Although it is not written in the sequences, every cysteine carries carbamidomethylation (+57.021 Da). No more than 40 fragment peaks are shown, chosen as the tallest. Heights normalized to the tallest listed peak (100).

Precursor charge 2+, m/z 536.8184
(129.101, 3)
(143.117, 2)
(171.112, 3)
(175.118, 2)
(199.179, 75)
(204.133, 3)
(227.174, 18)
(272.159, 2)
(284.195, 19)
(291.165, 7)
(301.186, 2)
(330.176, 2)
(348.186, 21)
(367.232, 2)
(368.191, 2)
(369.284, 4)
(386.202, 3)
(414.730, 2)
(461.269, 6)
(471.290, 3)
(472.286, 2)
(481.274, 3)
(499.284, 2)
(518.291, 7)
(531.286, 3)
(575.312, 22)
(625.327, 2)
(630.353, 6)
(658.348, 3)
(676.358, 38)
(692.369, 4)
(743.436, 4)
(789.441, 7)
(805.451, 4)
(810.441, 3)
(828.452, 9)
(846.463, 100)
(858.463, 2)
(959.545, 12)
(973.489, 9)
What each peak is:
y2 +GK	204.133
y3 +S	291.165
y4 +G	348.186
y5 +I	461.269
y6 +G	518.291
y7 +G	575.312
y8 +T	676.358
y9 +L	789.441
y10 +G	846.463
y11 +I	959.545
b2 +II	227.174
b3 +G	284.195
y1-H2O	129.101
y4-H2O	330.176
y8-H2O	658.348
y10-H2O	828.452
y10-H2O++	414.730
a2	199.179
internal-IG-CO	143.117
internal-IG	171.112
internal-GLT	272.159
Candidate: IIGLTGGIGSGK
Estimated confidence: 99%
Modified residues: none | Elemental formula: C47H85N13O15 | Calculated mass: 1071.6288 Da | Mass error: -6.1 ppm | Share of listed intensity explained: 85% | Bonds covered: 10 of 11 | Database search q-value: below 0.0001 | Protein match: Dephospho-CoA kinase (coaE, A5FE89) | Location: 4-15 | Protein's organism: Flavobacterium johnsoniae
Looks chimeric with: VNDIVNLER [z=2] - y1 175.118, y4 531.286, y5 630.353, y6 743.436, y7 858.463

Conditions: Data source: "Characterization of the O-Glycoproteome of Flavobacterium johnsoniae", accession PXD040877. Sampled organism(s): Flavobacterium johnsoniae UW101. Digest: trypsin. MS instrument: Orbitrap Fusion Lumos.